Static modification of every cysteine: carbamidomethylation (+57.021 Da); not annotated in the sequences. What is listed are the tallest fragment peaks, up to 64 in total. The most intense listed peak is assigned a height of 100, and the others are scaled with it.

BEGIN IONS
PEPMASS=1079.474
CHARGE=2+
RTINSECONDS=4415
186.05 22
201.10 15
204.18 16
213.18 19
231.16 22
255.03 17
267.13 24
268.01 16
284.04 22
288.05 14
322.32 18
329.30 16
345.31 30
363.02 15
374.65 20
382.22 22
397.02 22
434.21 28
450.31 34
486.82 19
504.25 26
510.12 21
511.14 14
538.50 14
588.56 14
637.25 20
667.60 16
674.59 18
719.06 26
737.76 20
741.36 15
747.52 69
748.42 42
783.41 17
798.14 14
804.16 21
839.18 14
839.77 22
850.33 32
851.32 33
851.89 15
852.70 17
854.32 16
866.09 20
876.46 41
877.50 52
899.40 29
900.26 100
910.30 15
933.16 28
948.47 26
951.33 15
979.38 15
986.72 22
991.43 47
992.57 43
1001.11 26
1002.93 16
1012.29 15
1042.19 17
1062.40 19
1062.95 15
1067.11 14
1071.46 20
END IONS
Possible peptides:
1. FTNASDDDVAMDEPSLQFR [0.90]
Mods: none
Chemical formula: C91H136N24O35S
Calculated monoisotopic mass: 2156.9321 Da
Bond coverage: 7 of 18
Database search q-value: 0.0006
Species: Mus musculus
Precursor neutral mass: 2156.933 Da
Peak assignments:
b2-H2O: 231.16
y2: 322.32
b3-H2O: 345.31
b3: 363.02
b4: 434.21
y3: 450.31
b5-NH3: 504.25
y6: 747.52
y6 13C: 748.42
y7: 876.46
y8: 991.43

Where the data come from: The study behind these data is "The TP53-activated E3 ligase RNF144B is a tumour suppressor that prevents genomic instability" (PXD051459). Organism(s): Mus musculus. Sample details: material: oncogene-expressing (E1A, HRas G12V) mouse embryonic fibroblasts; genotype: control shRNA (Renilla); medium: DMEM with 10% FBS. The enzyme used for digestion was trypsin. Acquisition: HCD on Orbitrap Eclipse. Expect fragment mass errors of up to 0.5 m/z.